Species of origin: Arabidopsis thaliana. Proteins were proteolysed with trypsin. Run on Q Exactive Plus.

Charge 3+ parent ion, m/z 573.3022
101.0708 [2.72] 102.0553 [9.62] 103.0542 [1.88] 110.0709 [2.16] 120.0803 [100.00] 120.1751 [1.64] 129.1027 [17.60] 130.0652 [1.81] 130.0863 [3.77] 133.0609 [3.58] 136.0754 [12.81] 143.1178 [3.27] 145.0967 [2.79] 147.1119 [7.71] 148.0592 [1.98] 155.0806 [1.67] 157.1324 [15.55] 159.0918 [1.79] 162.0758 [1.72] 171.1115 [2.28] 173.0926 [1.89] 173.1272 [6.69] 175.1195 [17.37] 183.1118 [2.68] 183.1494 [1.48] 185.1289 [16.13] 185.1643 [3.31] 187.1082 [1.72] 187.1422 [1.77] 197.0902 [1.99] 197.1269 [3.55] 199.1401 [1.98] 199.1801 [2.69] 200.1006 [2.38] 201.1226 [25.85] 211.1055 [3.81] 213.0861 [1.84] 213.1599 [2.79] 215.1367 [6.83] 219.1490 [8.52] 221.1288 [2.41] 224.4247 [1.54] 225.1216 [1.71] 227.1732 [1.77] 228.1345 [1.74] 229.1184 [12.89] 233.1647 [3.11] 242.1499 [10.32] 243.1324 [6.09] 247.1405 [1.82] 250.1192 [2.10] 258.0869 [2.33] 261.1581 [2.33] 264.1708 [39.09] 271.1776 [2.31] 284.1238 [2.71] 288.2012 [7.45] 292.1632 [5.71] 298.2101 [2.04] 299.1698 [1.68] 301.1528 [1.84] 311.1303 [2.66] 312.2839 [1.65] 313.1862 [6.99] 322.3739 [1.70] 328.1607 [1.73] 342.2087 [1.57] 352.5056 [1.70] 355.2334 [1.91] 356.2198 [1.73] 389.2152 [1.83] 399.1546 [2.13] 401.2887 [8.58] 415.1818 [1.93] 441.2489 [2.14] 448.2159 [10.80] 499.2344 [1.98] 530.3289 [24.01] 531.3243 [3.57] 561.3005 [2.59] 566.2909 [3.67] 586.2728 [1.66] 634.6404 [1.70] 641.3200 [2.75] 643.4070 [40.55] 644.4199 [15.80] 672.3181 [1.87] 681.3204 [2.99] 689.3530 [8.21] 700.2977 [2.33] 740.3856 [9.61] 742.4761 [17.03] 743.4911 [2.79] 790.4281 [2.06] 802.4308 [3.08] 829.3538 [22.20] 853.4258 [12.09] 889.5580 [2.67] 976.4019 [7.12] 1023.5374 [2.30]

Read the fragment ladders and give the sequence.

A precursor at m/z 573.3022 with charge 3+ means a neutral mass of 1716.885 Da.

The y ladder begins at 19.018 (water plus a proton) and is read from the C-terminus:
y1 175.1195: +156.1017 = R
y2 288.2012: +113.0817 = L/I
y3 401.2887: +113.0875 = L/I
y4 530.3289: +129.0402 = E
y5 643.4070: +113.0781 = L/I
y6 742.4761: +99.0691 = V
y7 889.5580: +147.0819 = F
Step from the last y ion to MH+: 828.33 = a gap, left open

Take a proton (1.007) as the start and read the b series from the N-terminus:
b 499.2344: +498.2271 = a gap, left open
b 586.2728: +87.0384 = S
b 700.2977: +114.0249 = N
b 829.3538: +129.0561 = E

Combined: [498.2271 Da]SNEFVLELLR. These steps give only the mass of each gap. L is written for L/I.

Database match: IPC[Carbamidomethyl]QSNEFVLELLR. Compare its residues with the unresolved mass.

Gap 498.2271 -> IPC[Carbamidomethyl]Q (498.226)
Whole peptide: calculated 1716.887 Da, measured 1716.885.

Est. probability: 0.99
What each peak is:
Imm-Q: 101.0708
Imm-E: 102.0553
Imm-F: 120.0803
y1: 175.1195
a2: 183.1494
y2-NH3: 271.1776
y2: 288.2012
int. LEL: 356.2198
y3: 401.2887
b4: 499.2344
y4: 530.3289
b5: 586.2728
y5: 643.4070
a6: 672.3181
b6: 700.2977
y6: 742.4761
b7: 829.3538
y7: 889.5580
b8: 976.4019